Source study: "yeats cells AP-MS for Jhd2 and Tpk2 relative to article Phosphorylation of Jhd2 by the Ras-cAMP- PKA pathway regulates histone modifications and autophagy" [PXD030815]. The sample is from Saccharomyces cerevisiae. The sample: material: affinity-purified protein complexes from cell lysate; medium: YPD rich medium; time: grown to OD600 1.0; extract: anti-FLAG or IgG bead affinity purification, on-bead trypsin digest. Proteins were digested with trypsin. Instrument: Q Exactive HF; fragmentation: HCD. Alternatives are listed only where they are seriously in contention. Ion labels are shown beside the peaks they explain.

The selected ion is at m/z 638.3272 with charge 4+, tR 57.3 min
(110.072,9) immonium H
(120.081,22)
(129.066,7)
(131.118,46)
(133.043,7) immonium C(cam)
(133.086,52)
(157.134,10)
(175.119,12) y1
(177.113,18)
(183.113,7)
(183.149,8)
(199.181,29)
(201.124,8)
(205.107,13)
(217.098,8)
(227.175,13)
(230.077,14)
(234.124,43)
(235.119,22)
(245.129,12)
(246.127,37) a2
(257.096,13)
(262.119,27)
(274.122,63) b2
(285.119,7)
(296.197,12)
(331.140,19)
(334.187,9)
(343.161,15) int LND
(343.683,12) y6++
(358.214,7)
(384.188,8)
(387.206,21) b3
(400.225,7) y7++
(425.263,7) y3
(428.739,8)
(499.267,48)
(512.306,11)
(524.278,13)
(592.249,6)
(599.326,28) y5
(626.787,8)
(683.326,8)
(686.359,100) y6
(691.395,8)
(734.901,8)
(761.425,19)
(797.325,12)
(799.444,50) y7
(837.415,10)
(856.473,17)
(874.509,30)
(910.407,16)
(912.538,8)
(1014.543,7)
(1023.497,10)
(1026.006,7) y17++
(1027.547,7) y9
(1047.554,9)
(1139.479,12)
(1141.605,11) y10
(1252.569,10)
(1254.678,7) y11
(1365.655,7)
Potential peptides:
1. LC[+57.0215]LIEEC[+57.0215]HQILNDLLSSSHLR (99%)
Mods: carbamidomethylation on C2 and carbamidomethylation on C7
Chemical formula: C108H180N32O35S2
Calculated mass: 2549.2730 Da
Explained intensity: 36%
Cleavages seen: 11 of 20
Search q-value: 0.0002
Taxon: Saccharomyces cerevisiae
Observed mass: 2549.280 Da